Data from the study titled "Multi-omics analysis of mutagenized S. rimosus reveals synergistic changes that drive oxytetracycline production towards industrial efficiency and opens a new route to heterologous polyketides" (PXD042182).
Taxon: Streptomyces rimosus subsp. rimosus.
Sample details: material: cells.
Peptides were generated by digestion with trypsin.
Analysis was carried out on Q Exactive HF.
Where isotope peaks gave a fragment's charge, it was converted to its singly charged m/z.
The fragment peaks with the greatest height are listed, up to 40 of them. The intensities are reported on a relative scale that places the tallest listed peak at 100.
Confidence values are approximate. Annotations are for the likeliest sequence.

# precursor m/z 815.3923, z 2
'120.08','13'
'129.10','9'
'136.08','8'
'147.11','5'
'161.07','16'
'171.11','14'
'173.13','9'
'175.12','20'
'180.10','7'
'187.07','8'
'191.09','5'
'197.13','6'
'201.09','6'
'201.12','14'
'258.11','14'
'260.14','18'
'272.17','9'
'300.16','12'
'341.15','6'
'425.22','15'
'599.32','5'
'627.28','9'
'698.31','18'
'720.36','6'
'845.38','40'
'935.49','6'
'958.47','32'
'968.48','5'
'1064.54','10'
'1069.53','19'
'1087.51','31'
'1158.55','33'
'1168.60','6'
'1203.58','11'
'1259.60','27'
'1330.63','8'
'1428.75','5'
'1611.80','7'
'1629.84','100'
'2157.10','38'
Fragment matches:
mz,ion
120.08,F immonium
136.08,Y immonium
171.11,b2
175.12,y1
187.07,int(GE)
201.09,int(EA)
258.11,int(GEA)
300.16,b3
425.22,y3
627.28,y5
845.38,y7
958.47,y8
1087.51,y9
1158.55,y10
1259.60,y11
1330.63,y12
Candidate: IGEATAELFASDSYR
Reliability: very high, 99%
Share of listed intensity explained: 46%
Bond coverage: 10 of 14
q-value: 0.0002
Species: Streptomyces rimosus
Residues the ladder does not order: I1-G2, F9-A10, S11-D12, S13-Y14